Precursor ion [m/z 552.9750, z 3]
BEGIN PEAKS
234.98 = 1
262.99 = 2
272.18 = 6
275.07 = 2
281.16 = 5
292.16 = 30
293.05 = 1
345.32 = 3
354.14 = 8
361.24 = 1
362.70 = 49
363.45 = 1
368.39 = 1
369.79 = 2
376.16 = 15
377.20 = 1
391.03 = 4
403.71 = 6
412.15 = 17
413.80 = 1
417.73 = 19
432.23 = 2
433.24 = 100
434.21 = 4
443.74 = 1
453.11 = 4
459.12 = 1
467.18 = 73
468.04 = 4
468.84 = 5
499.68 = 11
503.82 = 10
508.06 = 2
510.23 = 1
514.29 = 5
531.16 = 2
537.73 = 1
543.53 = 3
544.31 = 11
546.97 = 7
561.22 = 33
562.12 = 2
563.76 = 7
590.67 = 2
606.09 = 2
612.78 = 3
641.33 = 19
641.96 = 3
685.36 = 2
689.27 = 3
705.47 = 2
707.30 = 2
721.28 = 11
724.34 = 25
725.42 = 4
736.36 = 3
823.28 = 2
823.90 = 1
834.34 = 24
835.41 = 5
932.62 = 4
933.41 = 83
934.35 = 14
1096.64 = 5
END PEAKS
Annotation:
  281.16 y(3) 2+
  362.70 y(4) 2+
  376.16 y(1)
  377.20 y(1) M+1
  412.15 y(5) 2+
  417.73 b(6) 2+
  433.24 y(2)
  434.21 y(2) M+1
  453.11 b(3)-H3PO4
  467.18 b(7) 2+
  468.84 y(6) 2+
  499.68 b(8)-H3PO4 2+
  510.23 b(4)-H3PO4
  544.31 y(3)-NH3
  561.22 y(3)
  562.12 y(3) M+1
  563.76 b(9)-H3PO4 2+
  612.78 b(9) 2+
  641.33 b(10) 2+
  707.30 y(4)-NH3
  721.28 b(5)
  724.34 y(4)
  725.42 y(4) M+1
  736.36 b(6)-H3PO4
  823.28 y(5)
  834.34 b(6)
  933.41 b(7)
  934.35 b(7) M+1
Proposed peptides:
1. [TMT6plex]-GPS[Phospho]GLLVYQGK[TMT6plex] (very strong)
PTMs: a TMT 6/10/11-plex tag on the N-terminus, phosphorylation on S3 and a TMT 6/10/11-plex tag on K11 | Calculated monoisotopic mass: 1655.9054 Da | Precursor error: -1.3 ppm | Explained intensity: 80% | Protein match: NADH-cytochrome b5 reductase 3 (CYB5R3, P00387) | Measured neutral mass: 1655.903 Da | Order not shown by the fragments: G1-L5

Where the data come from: Derived from Homo sapiens. Sample conditions: material: liver biopsy; clinical group: chronic hepatitis C virus infection; treatment: before and after direct-acting antiviral therapy mixed in TMT plex. The experiment used Orbitrap Fusion as its mass spectrometer. Fragment tolerance: 0.5 m/z.